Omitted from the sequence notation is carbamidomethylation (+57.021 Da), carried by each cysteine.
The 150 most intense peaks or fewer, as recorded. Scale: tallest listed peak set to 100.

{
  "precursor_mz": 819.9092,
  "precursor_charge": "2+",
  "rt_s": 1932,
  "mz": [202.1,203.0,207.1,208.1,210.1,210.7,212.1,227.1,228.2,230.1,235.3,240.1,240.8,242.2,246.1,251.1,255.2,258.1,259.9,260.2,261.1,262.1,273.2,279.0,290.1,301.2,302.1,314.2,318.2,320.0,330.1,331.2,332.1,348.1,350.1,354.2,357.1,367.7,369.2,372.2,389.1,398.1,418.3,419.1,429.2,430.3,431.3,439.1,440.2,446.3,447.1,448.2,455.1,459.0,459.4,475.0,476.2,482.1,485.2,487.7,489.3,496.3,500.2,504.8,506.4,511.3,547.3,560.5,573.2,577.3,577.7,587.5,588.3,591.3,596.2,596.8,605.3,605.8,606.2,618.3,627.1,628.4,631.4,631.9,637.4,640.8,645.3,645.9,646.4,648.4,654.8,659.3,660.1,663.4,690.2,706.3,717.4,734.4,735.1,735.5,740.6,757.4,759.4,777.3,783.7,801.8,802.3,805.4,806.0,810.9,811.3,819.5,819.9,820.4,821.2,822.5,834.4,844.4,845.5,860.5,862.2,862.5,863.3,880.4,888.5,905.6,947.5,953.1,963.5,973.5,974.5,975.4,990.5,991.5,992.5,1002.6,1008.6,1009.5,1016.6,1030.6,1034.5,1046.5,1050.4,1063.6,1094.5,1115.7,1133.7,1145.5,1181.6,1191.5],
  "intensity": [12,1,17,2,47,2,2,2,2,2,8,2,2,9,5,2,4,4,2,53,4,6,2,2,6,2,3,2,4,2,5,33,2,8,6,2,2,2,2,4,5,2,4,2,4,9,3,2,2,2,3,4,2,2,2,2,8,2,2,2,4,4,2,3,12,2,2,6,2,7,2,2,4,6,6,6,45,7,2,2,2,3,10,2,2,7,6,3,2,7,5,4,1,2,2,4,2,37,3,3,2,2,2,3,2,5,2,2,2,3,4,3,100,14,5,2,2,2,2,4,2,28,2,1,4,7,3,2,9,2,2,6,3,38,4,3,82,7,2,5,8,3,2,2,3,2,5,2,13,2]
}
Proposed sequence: AYDRVEQEW[+31.9898]VAIK
Posterior probability: 0.90
Modified residues: dioxidation on W9
Elemental formula: C73H111N19O24
Backbone bonds with an ion: 10 of 12
Protein: Dual specificity tyrosine-phosphorylation-regulated kinase 1A (DYRK1A, Q13627)
Protein positions: 176-188
Taxon: Homo sapiens
Neutral mass: 1637.804 Da
Fragment annotation: y2 260.2, y3 331.2, y4 430.3, y5 648.4, y7 905.6, y8 1034.5, y9 1133.7, b2 235.3, b3 350.1, b4 506.4, b5 605.3, b6 734.4, b7 862.5, b8 991.5, y2-H2O 242.2, y5-NH3 631.4, y7-NH3 888.5, y8-H2O 1016.6, b4-NH3 489.3, b5-NH3 588.3, b6-NH3 717.4, b7-H2O 844.4, b8-H2O 973.5, b8-NH3 974.5, b9-H2O 1191.5, a2 207.1, a5 577.3, a8 963.5, y4 isotope 431.3, b7 isotope 863.3, b8 isotope 992.5

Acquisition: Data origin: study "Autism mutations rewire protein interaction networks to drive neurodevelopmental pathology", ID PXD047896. Origin (species): Homo sapiens. Experimental condition: method: Orbitrap Fusion Lumos, label-free. The digestion used trypsin. Fragmented using HCD. Fragment tolerance: 0.5 m/z.